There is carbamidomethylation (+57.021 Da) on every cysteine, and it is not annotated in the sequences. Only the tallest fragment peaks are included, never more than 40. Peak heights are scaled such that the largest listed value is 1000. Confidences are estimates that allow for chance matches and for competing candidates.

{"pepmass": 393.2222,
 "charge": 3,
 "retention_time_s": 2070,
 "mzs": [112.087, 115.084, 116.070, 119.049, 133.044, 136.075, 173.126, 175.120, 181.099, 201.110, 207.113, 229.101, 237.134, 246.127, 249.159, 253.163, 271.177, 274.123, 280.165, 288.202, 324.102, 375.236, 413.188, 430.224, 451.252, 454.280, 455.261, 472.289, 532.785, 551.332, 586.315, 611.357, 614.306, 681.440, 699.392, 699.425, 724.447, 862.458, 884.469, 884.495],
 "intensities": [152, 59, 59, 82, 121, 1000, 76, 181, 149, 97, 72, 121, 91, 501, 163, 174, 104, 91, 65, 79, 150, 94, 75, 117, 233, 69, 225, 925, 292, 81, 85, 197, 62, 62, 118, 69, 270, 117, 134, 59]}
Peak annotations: 175.120 = y1 +R, 288.202 = y2 +L, 375.236 = y3 +S, 472.289 = y4 +P, 451.252 = y7 2+ +CLR, 532.785 = y8 2+ +Y, 271.177 = y2-NH3, 454.280 = y4-H2O, 455.261 = y4-NH3, 611.357 = y5-NH3, 724.447 = y6-NH3, 884.469 = y7-NH3, 249.159 = a2, 246.127 = internal CL-CO, 274.123 = internal CL, 324.102 = internal YC, 430.224 = internal CLR, 112.087 = immonium R-NH3, 133.044 = immonium C(cam), 136.075 = immonium Y
Possible sequences: {"LYCLRPSLR": "99%"}
Molecular formula: C52H88N16O13S | Intensity explained: 74% | Source protein: Outer dense fiber protein 1 (Odf1, Q61999) | Protein positions: 81-89 | Observed mass: 1176.645 Da | Order taken from the database: C3-R5

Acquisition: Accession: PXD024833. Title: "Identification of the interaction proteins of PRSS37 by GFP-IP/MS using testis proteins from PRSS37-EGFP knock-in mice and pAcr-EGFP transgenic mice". The biological material was derived from Mus musculus. Experimental condition: material: testis; genotype: pAcr-EGFP transgenic; extract: anti-GFP immunoprecipitation. Protein cleavage by trypsin. The instrument in this experiment was TripleTOF 5600.